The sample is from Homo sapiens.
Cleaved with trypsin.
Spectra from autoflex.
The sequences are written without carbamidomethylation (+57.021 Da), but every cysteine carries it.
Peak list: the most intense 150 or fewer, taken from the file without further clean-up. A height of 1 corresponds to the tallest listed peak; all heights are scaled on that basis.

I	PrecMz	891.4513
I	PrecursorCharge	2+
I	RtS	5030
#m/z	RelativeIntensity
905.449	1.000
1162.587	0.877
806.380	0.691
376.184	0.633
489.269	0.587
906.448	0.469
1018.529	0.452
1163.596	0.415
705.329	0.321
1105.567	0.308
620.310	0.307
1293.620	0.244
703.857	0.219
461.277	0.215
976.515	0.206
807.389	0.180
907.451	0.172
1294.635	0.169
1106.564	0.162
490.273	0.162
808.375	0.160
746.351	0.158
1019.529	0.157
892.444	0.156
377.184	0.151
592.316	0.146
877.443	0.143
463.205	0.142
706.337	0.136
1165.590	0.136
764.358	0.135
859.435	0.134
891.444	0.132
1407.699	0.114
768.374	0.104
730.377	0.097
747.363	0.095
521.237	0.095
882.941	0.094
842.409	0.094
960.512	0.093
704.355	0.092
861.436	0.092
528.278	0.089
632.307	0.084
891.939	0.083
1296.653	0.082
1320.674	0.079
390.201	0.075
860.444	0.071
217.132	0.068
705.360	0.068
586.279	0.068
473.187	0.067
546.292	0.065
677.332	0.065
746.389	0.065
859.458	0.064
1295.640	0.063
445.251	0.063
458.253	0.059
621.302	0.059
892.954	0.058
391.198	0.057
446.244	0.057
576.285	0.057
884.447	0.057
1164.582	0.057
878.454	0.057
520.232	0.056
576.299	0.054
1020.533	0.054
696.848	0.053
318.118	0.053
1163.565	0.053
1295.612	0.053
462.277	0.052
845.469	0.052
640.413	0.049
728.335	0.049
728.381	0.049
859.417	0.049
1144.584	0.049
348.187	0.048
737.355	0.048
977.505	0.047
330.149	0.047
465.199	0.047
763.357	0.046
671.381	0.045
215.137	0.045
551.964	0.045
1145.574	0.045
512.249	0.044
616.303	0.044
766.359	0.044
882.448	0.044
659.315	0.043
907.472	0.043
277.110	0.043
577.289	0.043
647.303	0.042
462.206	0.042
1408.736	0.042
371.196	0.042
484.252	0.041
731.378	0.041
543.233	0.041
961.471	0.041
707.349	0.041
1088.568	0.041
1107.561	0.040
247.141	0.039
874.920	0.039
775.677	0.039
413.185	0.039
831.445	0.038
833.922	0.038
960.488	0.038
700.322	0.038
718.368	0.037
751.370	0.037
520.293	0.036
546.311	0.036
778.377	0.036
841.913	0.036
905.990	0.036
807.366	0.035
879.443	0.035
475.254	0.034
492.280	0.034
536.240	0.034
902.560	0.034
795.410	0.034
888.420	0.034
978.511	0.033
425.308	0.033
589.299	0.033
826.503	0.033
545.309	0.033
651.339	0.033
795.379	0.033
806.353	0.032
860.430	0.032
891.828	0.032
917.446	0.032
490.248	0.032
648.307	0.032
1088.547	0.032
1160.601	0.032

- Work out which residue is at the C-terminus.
  That is arginine (R).

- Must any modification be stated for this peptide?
  No, none.

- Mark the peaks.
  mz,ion
247.141,b2
348.187,a3
376.184,b3
377.184,b3 isotope
390.201,internal FEL
461.277,a4
462.277,a4 isotope
463.205,y4
489.269,b4
490.273,b4 isotope
521.237,internal FELM
576.299,y5
592.316,a5
620.310,b5
659.315,b6-H2O
677.332,b6
703.857,y13 2+
704.355,y13 2+ isotope
705.329,y6
706.337,y6 isotope
746.351,b7-H2O
764.358,b7
768.374,y14 2+
806.380,y7
807.389,y7 isotope
841.913,y15 2+
859.435,b8-H2O
860.444,b8-H2O isotope
877.443,b8
878.454,b8 isotope
882.448,precursor-H2O 2+
882.941,precursor-NH3 2+
888.420,y8-NH3
891.444,precursor 2+
891.939,precursor 2+ isotope
892.444,precursor 2+ 2nd isotope
905.449,y8
906.448,y8 isotope
907.451,y8 2nd isotope
976.515,b9
1018.529,y9
1019.529,y9 isotope
1020.533,y9 2nd isotope
1088.547,y10-NH3
1105.567,y10
1106.564,y10 isotope
1107.561,y10 2nd isotope
1144.584,y11-H2O
1162.587,y11
1163.596,y11 isotope
1293.620,y12
1294.635,y12 isotope
1295.640,y12 2nd isotope
1296.653,y12 3rd isotope

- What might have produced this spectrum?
  VFELMGSIVTEIACGR (99%)

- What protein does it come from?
  Probable E3 ubiquitin-protein ligase HERC4 (HERC4, Q5GLZ8), residues 288 to 303.